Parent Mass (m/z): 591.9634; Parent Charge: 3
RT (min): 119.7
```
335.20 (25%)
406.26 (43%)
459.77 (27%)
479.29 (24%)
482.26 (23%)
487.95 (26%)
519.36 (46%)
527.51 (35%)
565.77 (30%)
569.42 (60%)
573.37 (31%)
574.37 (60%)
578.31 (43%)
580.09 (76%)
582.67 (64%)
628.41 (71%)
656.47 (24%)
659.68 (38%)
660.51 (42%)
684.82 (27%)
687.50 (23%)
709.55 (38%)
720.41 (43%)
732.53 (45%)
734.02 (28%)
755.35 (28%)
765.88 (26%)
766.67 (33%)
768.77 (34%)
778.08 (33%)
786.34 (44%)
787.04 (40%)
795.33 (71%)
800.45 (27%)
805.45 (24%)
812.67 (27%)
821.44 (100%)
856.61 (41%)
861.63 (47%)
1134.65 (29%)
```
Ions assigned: 482.26 y4, 569.42 y5, 755.35 y7, 459.77 y8^2+, 709.55 y13^2+, 795.33 y15^2+, 527.51 b6, 656.47 b7, 856.61 b9, 1134.65 b11, 821.44 b16^2+, 687.50 b14-H2O^2+, 812.67 b16-H2O^2+
Candidate sequences:
- ALGDAVESIYDASVNK[+8.0142]N [very high, 99%]
Mods: a heavy SILAC label on K16
Calculated monoisotopic mass: 1772.8672 Da
Explained intensity: 33%
Bond coverage: 10 of 16
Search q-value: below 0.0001
Taxon: Staphylococcus aureus
Neutral mass: 1772.868 Da
Residues the ladder does not order: A1-L2, G3-D4, A5-V6, S8-I9, V14-K16

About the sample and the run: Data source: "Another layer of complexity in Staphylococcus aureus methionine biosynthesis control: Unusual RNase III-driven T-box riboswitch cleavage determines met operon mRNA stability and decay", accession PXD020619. Species: Staphylococcus aureus subsp. aureus str. Newman. The peptides come from proteins digested with trypsin. The data were collected using CID fragmentation. Fragment m/z values are accurate only to about 0.5.